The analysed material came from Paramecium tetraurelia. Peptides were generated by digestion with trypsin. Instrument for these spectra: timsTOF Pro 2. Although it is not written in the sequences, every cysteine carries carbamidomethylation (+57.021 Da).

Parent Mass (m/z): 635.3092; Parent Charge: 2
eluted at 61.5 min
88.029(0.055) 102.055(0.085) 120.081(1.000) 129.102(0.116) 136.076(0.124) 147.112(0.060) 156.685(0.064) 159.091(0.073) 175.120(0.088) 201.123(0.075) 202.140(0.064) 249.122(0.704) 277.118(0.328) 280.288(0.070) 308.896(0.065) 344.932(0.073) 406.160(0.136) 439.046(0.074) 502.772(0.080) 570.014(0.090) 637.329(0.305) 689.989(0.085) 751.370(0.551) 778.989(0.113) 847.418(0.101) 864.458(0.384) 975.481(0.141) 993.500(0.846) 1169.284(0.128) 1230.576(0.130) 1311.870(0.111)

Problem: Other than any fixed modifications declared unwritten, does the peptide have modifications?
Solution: No modifications to list.

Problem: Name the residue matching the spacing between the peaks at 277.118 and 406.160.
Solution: Subtraction gives 129.042, which matches the residue mass of glutamate (E) (129.043).

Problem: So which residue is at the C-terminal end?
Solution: R = arginine.

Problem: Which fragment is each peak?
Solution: [(102.055, "imm(E)"), (120.081, "imm(F)"), (175.120, "y1+"), (249.122, "a2+"), (277.118, "b2+"), (406.160, "b3+"), (637.329, "y5+"), (751.370, "y6+"), (864.458, "y7+"), (975.481, "y8-H2O+"), (993.500, "y8+")]

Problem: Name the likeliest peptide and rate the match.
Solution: FEELNSDLFR (high, 99%)

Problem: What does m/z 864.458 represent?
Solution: At m/z 864.458: y7+, corresponding to the last 7 residues (LNSDLFR), charge 1+.

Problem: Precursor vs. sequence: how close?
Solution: Theoretical m/z 635.3091; mass error +0.1 ppm.

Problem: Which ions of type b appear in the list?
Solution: b2 and b3.